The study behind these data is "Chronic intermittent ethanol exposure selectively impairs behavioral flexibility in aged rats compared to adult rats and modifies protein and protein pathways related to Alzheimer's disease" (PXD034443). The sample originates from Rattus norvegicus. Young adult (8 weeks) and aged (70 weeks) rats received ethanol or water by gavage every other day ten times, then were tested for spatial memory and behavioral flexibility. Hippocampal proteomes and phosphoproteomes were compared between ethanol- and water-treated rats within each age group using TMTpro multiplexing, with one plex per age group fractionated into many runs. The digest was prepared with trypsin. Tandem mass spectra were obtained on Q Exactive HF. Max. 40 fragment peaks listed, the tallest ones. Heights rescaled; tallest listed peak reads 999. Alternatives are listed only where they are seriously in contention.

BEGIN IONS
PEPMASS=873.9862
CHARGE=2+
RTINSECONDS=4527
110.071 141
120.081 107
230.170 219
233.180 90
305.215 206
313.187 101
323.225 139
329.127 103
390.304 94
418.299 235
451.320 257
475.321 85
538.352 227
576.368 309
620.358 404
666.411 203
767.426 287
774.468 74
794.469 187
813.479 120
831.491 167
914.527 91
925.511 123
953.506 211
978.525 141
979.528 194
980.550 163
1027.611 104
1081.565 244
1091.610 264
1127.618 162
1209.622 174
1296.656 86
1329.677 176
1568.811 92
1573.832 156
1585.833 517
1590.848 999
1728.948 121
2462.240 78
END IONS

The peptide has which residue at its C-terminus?
K (lysine).

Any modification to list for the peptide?
Yes. To report: a TMTpro tag on the N-terminus and a TMTpro tag on K9.

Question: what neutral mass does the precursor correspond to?
Take the m/z, subtract 1.00728, multiply what remains by 2, and you get 1745.958 Da.

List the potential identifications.
1. (tmtpro)-LSDFWQQSK(tmtpro)	near certain, 99%

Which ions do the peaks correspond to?
| m/z | ion |
|---|---|
| 120.08 | Imm-F |
| 305.22 | tag ion |
| 390.30 | a1 |
| 418.30 | b1 |
| 451.32 | y1 |
| 538.35 | y2 |
| 620.36 | b3 |
| 666.41 | y3 |
| 767.43 | b4 |
| 794.47 | y4 |
| 925.51 | a5 |
| 953.51 | b5 |
| 980.55 | y5 |
| 1081.57 | b6 |
| 1127.62 | y6 |
| 1209.62 | b7 |
| 1296.66 | b8 |
| 1329.68 | y8 |

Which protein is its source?
Ubiquitin associated and SH3 domain containing, B (Ubash3b, A0A8I5YC04), residues 65 to 73.

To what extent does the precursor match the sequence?
The error is -1.1 ppm relative to the theoretical m/z of 873.9872.